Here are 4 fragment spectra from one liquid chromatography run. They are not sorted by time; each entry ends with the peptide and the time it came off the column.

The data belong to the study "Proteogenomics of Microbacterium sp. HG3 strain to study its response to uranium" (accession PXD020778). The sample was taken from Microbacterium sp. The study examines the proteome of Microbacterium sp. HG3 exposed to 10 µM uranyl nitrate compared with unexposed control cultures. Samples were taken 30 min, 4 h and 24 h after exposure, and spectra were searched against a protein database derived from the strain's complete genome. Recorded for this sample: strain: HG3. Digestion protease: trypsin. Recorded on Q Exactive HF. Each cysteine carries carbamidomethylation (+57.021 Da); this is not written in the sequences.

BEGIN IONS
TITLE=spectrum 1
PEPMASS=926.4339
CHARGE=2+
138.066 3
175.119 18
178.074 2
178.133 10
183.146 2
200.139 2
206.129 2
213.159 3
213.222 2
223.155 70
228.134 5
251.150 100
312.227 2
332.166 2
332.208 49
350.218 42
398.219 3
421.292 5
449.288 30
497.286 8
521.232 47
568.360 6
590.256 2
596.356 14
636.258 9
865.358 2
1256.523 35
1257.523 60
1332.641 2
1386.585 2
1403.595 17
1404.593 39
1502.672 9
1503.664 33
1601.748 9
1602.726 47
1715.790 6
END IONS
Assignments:
  175.119 y1
  213.159 int. LV
  223.155 a2
  251.150 b2
  312.227 int. LVV
  332.208 b3-H2O
  350.218 b3
  421.292 a4
  449.288 b4
  521.232 y5
  568.360 a5
  596.356 b5
  636.258 y6
  865.358 y8
  1256.523 y11
  1403.595 y12
  1502.672 y13
Interpretation: HLVVFPMYTQN(+0.98)GSSDR
ID confidence: 99%
RT (min): 65.9

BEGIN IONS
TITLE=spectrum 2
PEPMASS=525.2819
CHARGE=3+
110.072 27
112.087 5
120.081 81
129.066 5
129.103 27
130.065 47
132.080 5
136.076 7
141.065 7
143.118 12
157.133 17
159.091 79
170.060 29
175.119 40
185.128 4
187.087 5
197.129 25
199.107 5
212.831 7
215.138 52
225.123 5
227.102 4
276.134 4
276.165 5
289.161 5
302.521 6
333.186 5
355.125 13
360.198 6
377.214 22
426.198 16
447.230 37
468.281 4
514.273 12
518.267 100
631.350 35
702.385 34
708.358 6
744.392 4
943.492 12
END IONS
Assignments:
  112.087 R-NH3 immonium
  120.081 F immonium
  157.133 int. AI-CO
  175.119 y1
  185.128 int. AI
  199.107 a2
  227.102 b2
  276.134 int. FQ
  289.161 y2
  360.198 y3
  447.230 y4
  468.281 b4
  518.267 y5
  631.350 y6
  702.385 y7
  744.392 b6
  943.492 b8
Interpretation: PEKIEFQAIASANR
ID confidence: 99%
RT (min): 42.3

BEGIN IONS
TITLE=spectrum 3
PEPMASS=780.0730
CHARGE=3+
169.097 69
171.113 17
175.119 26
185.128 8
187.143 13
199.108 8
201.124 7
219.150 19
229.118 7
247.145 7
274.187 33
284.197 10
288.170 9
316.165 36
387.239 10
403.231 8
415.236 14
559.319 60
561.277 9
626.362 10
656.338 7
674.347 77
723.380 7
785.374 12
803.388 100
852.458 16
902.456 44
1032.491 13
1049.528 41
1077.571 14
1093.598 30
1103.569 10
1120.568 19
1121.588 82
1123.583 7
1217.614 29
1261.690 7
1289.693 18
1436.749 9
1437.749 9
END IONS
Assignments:
  169.097 int. AP
  171.113 b2
  175.119 y1
  199.108 int. PT
  201.124 int. LD-CO
  219.150 int. FV-CO
  229.118 int. LD
  247.145 int. FV
  274.187 y2
  284.197 b3
  316.165 int. PAF
  403.231 y3
  415.236 int. PAFV
  559.319 y5
  626.362 b6
  656.338 y6-H2O
  674.347 y6
  785.374 y7-H2O
  803.388 y7
  852.458 b8
  902.456 y8
  1032.491 y9-NH3
  1049.528 y9
  1093.598 a11
  1120.568 y10
  1121.588 b11
  1217.614 y11
  1261.690 a13
  1289.693 b13
  1436.749 b14
  1437.749 b14 iso1
Interpretation: GLLDARPEPTAPAFVEN(+0.98)GVEVR
ID confidence: 99%
RT (min): 74.8

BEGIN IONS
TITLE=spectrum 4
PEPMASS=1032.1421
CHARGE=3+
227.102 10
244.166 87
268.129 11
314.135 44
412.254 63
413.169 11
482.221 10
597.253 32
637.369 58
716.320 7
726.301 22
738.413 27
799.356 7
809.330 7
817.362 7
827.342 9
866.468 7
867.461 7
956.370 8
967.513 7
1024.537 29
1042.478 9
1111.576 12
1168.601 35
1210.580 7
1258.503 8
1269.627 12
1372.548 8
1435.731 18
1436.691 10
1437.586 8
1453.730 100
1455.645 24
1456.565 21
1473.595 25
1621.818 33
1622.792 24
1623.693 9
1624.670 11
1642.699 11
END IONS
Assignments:
  227.102 b2
  244.166 y2
  314.135 b3
  412.254 y4
  413.169 int. PADE
  482.221 b5
  597.253 b6
  637.369 y6
  726.301 b7
  738.413 y7
  809.330 b8-H2O
  827.342 b8
  866.468 y8
  956.370 b9
  967.513 y9
  1024.537 y10
  1111.576 y11
  1168.601 y12
  1258.503 b12
  1269.627 y13
  1372.548 b14
  1435.731 y15-H2O
  1436.691 y15-NH3
  1453.730 y15
  1456.565 b15-NH3
  1473.595 b15
  1621.818 y17
  1623.693 b17-H2O
  1624.670 b17-NH3
Interpretation: PESPADETESNTGGTPAPSTGSGTQTPQPAPK
ID confidence: 99%
RT (min): 25.9